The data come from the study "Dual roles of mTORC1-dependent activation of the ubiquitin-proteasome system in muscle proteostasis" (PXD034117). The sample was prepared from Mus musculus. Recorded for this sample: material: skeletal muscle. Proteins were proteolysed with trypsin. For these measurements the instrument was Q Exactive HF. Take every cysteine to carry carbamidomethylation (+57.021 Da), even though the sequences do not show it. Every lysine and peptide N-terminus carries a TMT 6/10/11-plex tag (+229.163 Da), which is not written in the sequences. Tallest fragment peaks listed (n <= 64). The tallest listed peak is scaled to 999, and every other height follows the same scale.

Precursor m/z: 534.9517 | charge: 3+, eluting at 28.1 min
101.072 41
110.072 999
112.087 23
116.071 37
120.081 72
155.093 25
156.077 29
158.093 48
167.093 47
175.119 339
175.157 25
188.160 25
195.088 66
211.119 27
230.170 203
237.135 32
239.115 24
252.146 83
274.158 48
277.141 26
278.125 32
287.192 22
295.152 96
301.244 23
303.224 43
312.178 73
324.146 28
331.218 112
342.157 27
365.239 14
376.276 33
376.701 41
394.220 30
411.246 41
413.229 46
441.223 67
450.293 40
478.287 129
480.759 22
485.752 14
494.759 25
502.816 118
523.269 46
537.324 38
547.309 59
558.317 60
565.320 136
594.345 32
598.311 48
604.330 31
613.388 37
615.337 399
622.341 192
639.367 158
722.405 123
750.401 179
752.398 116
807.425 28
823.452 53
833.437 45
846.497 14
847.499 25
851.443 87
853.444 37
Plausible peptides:
1) TFSGQTHGFVHR: 99%
Elemental formula: C69[13C]4H108N21[15N]O19; Theoretical neutral mass: 1601.8266 Da; Share of listed intensity explained: 83%; Backbone bonds with an ion: 11 of 11; Protein match: Carboxymethylenebutenolidase homolog (Cmbl, Q8R1G2); Residues: 206-217; Neutral mass: 1601.833 Da; Order not fixed by the main ion series: none
Fragment assignments:
175.119 y1+ +R
312.178 y2+ +H
411.246 y3+ +V
558.317 y4+ +F
615.337 y5+ +G
752.398 y6+ +H
376.701 y6++
853.444 y7+ +T
331.218 b1+ +T
478.287 b2+ +F
565.320 b3+ +S
622.341 b4+ +G
750.401 b5+ +Q
851.443 b6+ +T
494.759 b7++ +H
523.269 b8++ +G
158.093 y1-NH3+
295.152 y2-NH3+
394.220 y3-NH3+
598.311 y5-NH3+
547.309 b3-H2O+
604.330 b4-H2O+
833.437 b6-H2O+
485.752 b7-H2O++
303.224 a1+
450.293 a2+
537.324 a3+
594.345 a4+
722.405 a5+
823.452 a6+
167.093 internal-HG-CO
195.088 internal-HG
211.119 internal-TH-CO
237.135 internal-VH
239.115 internal-TH
342.157 internal-HGF
441.223 internal-HGFV
101.072 immonium Q
110.072 immonium H
112.087 immonium R-NH3
120.081 immonium F
230.170 cleaved tag